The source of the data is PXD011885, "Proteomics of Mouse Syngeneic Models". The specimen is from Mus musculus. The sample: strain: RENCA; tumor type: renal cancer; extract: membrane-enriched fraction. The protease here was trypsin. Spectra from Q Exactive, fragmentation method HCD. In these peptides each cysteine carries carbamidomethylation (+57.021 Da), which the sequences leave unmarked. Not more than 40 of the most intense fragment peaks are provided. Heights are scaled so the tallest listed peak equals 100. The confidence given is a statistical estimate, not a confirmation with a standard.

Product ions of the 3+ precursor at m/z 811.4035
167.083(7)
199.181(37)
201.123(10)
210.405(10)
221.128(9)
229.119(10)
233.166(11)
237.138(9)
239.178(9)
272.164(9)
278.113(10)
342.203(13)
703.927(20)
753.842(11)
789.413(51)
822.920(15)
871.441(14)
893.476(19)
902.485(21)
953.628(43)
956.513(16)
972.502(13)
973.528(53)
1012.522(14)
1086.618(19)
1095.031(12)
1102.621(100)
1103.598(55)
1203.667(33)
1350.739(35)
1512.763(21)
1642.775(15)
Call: LDYNNAVMYDFLALGDINKDK
Match confidence: highly likely
Chemical formula: C109H166N26O35S; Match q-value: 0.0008; Protein: Protein FAM234A (Fam234a, Q8C0Z1); Observed mass: 2431.189 Da; Stretches of unproven order: L1-D2, Y3-A6, V7-F11, G15-K21
Annotated peaks: 201.123 [a2], 229.119 [b2], 789.413 [y7], 871.441 [y15 2+], 902.485 [y8], 956.513 [y9-NH3], 973.528 [y9], 1086.618 [y10]